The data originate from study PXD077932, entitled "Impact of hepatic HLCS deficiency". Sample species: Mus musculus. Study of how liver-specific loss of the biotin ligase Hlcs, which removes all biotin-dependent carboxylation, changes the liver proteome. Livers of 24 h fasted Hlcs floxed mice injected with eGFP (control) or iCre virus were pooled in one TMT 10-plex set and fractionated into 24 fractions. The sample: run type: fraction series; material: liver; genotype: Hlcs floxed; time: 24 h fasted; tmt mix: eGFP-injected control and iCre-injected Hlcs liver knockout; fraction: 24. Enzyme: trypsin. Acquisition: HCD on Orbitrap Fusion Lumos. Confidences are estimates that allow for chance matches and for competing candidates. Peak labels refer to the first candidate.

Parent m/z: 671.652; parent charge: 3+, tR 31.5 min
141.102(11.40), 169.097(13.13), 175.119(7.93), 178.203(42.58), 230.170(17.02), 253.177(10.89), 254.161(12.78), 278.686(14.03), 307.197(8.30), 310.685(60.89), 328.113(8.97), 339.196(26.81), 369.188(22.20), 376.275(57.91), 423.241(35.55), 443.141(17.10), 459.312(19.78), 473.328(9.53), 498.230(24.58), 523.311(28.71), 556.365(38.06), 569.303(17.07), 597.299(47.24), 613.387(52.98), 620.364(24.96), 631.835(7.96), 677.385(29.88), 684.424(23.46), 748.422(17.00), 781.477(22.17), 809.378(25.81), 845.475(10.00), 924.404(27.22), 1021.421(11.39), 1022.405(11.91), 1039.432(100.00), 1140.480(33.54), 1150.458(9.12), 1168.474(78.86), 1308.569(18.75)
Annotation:
m/z 376.28: y1 +K(+229.16)
m/z 523.31: y2 +M(+15.99)
m/z 620.36: y3 +P
m/z 310.69: y3++
m/z 677.39: y4 +G
m/z 339.20: y4++
m/z 748.42: y5 +A
m/z 845.48: y6 +P
m/z 423.24: y6++
m/z 254.16: b2 +RP
m/z 369.19: b3 +D
m/z 498.23: b4 +E
m/z 597.30: b5 +V
m/z 809.38: b7 +PD
m/z 924.40: b8 +D
m/z 1039.43: b9 +D
m/z 1168.47: b10 +E
m/z 459.31: y2-CH4SO
m/z 556.37: y3-CH4SO
m/z 278.69: y3-CH4SO++
m/z 613.39: y4-CH4SO
m/z 307.20: y4-CH4SO++
m/z 684.42: y5-CH4SO
m/z 781.48: y6-CH4SO
m/z 1021.42: b9-H2O
m/z 1022.41: b9-NH3
m/z 1150.46: b10-H2O
m/z 569.30: a5
m/z 1140.48: a10
m/z 141.10: int. PA-CO
m/z 169.10: int. PA
m/z 328.11: int. PDD
m/z 443.14: int. PDDD
m/z 230.17: tag ion
Interpretation: RPDEVPDDDEPAGPM(+15.99)K(+229.16)
Est. probability: 99%
Formula: C81[13C]4H134N21[15N]O32S | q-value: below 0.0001 | From protein: Neuroplastin (Nptn, P97300) | Residues: 364-379 | Protein's organism: Mus musculus | Residues whose order the peaks leave open: R1-P2, P6-D7